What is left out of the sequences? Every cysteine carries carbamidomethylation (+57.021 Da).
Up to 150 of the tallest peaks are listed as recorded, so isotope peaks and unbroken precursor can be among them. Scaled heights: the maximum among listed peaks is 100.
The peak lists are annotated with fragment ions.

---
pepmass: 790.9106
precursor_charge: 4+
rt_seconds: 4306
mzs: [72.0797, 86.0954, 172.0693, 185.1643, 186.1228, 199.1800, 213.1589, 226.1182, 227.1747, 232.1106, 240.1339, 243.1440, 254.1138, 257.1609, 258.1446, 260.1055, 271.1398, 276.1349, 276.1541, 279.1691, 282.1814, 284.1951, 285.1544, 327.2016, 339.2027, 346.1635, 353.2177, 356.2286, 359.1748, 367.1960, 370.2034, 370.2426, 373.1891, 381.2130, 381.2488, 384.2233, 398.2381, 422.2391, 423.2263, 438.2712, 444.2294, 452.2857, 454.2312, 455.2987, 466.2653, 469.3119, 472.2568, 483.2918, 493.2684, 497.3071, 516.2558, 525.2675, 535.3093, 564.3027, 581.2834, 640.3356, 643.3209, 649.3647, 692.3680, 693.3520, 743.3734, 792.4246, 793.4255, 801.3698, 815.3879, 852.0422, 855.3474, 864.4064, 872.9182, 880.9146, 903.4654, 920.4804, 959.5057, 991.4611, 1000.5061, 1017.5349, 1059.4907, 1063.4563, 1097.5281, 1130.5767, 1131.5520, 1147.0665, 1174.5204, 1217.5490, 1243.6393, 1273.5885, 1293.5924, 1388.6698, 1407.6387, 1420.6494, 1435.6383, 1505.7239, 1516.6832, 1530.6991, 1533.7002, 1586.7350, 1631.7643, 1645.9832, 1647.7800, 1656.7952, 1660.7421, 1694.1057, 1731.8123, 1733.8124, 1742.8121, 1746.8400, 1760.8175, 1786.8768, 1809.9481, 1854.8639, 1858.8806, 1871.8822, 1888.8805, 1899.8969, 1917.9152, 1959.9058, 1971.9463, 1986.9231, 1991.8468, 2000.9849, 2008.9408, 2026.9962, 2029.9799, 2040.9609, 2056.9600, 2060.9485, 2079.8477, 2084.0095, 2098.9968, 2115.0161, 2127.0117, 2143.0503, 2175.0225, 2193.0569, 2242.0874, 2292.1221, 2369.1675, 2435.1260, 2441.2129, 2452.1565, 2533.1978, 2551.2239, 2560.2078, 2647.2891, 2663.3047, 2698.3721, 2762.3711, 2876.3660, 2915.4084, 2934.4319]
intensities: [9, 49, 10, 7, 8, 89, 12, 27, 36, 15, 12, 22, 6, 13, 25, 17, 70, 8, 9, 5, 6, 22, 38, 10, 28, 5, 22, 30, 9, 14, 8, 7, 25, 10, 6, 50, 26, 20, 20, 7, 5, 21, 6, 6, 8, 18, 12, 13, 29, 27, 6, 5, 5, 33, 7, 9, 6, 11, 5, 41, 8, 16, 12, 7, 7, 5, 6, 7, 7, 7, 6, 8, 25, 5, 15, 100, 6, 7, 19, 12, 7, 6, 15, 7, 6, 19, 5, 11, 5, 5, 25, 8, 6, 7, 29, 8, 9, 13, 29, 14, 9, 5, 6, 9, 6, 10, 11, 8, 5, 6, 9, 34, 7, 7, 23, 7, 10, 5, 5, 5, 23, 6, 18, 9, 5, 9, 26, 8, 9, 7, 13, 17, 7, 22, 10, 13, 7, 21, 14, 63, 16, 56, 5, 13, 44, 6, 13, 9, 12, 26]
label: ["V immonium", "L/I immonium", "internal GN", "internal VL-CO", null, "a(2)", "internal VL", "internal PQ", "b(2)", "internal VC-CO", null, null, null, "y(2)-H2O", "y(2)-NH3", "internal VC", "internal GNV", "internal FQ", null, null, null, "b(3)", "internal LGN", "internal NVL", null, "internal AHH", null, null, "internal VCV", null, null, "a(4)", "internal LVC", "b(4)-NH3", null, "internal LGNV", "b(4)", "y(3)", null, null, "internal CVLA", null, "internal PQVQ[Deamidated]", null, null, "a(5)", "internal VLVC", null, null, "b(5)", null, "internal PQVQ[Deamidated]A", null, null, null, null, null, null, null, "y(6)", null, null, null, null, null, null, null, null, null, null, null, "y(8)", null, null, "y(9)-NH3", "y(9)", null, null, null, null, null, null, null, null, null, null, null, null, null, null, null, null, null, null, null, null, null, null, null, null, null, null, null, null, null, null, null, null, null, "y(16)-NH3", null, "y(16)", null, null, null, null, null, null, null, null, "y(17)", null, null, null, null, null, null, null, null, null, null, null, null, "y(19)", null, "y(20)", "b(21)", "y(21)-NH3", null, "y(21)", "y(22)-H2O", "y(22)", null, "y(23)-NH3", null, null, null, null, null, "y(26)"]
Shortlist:
- LLGNVLVCVLAHHFGHDFNPQVQ[Deamidated]AAFQK: 98%
Modified residues: deamidation on Q23
Formula: C145H218N40O38S
Theoretical neutral mass: 3159.6076 Da
Precursor error: +1.8 ppm
Explained intensity: 50%
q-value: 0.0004
Precursor neutral mass: 3159.613 Da

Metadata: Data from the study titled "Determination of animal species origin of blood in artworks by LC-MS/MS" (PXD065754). Recorded for this sample: extract: tryptic peptide digest. The protein sample was treated with trypsin for digestion. Instrument of acquisition: timsTOF HT.